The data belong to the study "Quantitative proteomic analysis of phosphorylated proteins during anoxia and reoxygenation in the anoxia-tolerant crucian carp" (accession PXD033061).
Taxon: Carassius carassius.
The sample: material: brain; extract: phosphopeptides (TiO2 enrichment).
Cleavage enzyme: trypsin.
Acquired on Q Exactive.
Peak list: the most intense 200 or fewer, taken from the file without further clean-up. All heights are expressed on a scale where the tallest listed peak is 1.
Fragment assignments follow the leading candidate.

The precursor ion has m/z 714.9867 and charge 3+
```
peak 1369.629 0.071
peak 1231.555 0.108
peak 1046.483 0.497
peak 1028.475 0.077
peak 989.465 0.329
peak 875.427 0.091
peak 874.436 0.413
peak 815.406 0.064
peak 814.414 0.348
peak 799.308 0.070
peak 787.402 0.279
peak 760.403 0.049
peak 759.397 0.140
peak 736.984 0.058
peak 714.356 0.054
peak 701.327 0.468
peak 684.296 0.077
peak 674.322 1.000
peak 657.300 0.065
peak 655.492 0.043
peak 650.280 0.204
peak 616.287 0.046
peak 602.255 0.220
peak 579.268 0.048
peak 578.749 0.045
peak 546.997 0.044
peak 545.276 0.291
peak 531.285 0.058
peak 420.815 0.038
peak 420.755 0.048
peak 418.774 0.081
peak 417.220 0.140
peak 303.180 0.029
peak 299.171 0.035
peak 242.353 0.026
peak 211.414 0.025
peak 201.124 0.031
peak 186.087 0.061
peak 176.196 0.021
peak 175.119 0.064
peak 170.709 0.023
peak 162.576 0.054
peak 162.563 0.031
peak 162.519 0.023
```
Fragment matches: y1 at 175.119 | y2 at 303.180 | y3 at 417.220 | y4 at 545.276 | y5 at 674.322 | y6 at 787.402 | y7 at 874.436 | y8 at 989.465 | y9 at 1046.483 | y11 at 1231.555 | y11 2+ at 616.287 | b7 at 799.308 | y5-NH3 at 657.300 | y9-H2O at 1028.475 | y10-NH3 2+ at 579.268 | b6-H3PO4 at 602.255 | b7-H3PO4 at 701.327 | b8-H3PO4 at 814.414 | int GQ at 186.087 | int SI at 201.124 | int LGQ at 299.171
Ranked matches: {"AAS(ph)FDQVLGQGDSIEQNQR": "99%"}
Modified residues: phosphorylation on S3; Calculated monoisotopic mass: 2141.9379 Da; Cleavages seen: 11 of 18; Neutral mass: 2141.938 Da; Order not fixed by the main ion series: A1-V7, G9-Q10